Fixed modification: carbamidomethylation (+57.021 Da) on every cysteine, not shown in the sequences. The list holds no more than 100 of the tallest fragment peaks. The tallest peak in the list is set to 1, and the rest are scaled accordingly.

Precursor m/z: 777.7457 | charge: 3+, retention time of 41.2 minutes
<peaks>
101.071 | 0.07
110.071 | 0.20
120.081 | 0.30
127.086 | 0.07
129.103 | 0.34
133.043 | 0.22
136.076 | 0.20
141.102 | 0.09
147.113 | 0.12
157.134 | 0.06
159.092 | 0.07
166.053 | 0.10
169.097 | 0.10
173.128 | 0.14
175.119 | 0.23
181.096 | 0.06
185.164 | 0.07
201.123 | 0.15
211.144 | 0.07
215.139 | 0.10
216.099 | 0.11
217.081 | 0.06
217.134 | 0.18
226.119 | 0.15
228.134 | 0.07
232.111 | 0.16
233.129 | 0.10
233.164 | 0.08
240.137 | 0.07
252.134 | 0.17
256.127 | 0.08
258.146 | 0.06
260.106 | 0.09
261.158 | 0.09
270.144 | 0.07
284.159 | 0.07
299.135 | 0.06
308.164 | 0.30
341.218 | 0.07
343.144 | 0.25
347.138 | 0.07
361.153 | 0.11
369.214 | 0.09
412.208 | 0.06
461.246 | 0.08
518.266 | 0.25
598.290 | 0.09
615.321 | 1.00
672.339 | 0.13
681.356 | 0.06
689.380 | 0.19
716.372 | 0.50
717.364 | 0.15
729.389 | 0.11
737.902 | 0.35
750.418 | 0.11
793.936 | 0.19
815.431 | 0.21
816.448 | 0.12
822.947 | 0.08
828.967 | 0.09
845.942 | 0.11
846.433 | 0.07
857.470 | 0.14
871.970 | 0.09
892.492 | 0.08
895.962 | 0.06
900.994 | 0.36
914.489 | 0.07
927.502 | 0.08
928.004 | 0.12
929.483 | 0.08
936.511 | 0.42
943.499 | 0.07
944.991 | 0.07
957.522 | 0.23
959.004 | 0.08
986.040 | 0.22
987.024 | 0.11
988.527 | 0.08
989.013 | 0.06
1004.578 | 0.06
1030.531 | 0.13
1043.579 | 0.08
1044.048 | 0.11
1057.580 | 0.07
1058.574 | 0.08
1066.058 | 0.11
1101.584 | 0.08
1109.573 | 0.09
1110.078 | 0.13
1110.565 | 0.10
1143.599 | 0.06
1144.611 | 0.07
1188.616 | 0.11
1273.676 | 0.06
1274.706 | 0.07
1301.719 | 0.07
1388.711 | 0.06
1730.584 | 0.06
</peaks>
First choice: LSCVASGPRLFISQVTPGGSAAR
Posterior probability: 99%
Next best: none found
Calculated mass: 2330.2165 Da
Mass error: -0.5 ppm
Intensity explained: 55%
Precursor neutral mass: 2330.215 Da
Fragment annotation: y1 175.119; y5 461.246; y6 518.266; y7 615.321; y7^2 308.164; y8 716.372; y9 815.431; y10 943.499; y11 1030.531; y12 1143.599; y16^2 828.967; y17^2 857.470; y18^2 900.994; y19^2 936.511; y20^2 986.040; y21^2 1066.058; y22^2 1109.573; b2 201.123; b3 361.153; b11 1188.616; b12 1301.719; b13 1388.711; y7-NH3 598.290; y13-NH3 1273.676; y18-NH3^2 892.492; y19-H2O^2 927.502; y19-NH3^2 928.004; b3-H2O 343.144; a2 173.128; int SQ 216.099; int QV 228.134; int CV-CO 232.111; int LF-CO 233.164; int TPG 256.127; int VAS 258.146; int CV 260.106; int LF 261.158; int PGGS 299.135; int SCV 347.138; imm(Q) 101.071; imm(F) 120.081; imm(C(cam)) 133.043; y22^2 iso1 1110.078; y12 iso1 1144.611

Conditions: The sample: run type: standard. Fragmentation = HCD. Material: synthetic peptides.